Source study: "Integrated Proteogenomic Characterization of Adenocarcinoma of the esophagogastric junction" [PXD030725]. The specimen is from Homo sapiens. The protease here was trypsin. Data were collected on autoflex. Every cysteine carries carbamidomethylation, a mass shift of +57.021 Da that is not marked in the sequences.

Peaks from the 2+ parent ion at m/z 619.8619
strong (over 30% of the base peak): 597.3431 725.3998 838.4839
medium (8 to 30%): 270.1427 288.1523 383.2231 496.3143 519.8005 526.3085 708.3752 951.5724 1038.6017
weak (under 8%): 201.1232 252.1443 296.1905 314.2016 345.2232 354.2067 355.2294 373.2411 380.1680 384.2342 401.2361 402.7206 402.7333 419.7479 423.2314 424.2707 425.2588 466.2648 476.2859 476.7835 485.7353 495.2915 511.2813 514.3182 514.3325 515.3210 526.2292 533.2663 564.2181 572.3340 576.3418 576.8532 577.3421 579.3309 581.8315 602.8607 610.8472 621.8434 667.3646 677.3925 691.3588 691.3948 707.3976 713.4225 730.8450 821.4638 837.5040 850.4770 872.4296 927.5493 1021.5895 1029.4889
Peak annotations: y6 725.3998, y7 838.4839, y7^2+ 419.7479, y9 1038.6017, y9^2+ 519.8005, y10^2+ 576.3418, b2 201.1232, b3 314.2016, b4 401.2361, b5 514.3182, y6-18 707.3976, y6-17 708.3752, y6-18^2+ 354.2067, y7-17 821.4638, y9-17 1021.5895, y9-17^2+ 511.2813, b3-18 296.1905, b4-18 383.2231, b5-18 496.3143, b9-18^2+ 495.2915, a4 373.2411, prec-18^2+ 610.8472
Assignment: SIISLLDKHGR - 0.95
Mods: none; Molecular formula: C54H95N17O16; Monoisotopic mass: 1237.7143 Da; Matched intensity: 56%; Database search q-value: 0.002; Neutral mass: 1237.709 Da